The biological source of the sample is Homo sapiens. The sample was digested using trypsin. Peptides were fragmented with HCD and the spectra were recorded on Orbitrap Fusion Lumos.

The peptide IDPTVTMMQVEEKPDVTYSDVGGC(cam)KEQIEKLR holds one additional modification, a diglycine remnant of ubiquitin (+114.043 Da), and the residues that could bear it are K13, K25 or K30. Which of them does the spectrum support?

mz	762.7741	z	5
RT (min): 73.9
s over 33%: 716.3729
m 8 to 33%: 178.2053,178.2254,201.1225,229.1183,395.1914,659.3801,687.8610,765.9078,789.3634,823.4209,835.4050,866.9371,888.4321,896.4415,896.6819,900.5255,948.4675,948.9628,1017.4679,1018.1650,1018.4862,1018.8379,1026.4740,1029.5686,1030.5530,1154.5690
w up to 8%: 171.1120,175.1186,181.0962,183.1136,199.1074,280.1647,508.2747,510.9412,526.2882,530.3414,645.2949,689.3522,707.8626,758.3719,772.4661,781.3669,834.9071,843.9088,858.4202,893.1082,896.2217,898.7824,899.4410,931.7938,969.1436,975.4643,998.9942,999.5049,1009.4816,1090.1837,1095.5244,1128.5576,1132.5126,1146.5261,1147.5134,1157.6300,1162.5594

Checked against y4 at 659.3801, y6 at 900.5255 and y7 at 1029.5686: K30 fits, no fit for K25. Ion(s) y11(2+) at 716.3729, y12(2+) at 765.9078 and y13(2+) at 823.4209: match for K30, no match for K13. K30 is the modified position, so the peptide reads IDPTVTMMQVEEKPDVTYSDVGGC(cam)KEQIEK(gg)LR.

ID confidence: 0.99
Annotation: {"175.1186": "y1", "530.3414": "y3", "659.3801": "y4", "772.4661": "y5", "900.5255": "y6", "1029.5686": "y7", "687.8610": "y10(2+)", "716.3729": "y11(2+)", "765.9078": "y12(2+)", "510.9412": "y12(3+)", "823.4209": "y13(2+)", "866.9371": "y14(2+)", "948.4675": "y15(2+)", "998.9942": "y16(2+)", "1154.5690": "y19(2+)", "898.7824": "y22(3+)", "931.7938": "y23(3+)", "1018.1650": "y25(3+)", "1095.5244": "y27(3+)", "1128.5576": "y28(3+)", "229.1183": "b2", "526.2882": "b5", "758.3719": "b7", "1017.4679": "b9", "707.8626": "y11-NH3(2+)", "858.4202": "y14-NH3(2+)", "508.2747": "b5-H2O", "948.9628": "b17-H2O(2+)", "201.1225": "a2", "171.1120": "int. PT-CO", "181.0962": "int. PT-H2O", "199.1074": "int. PT"}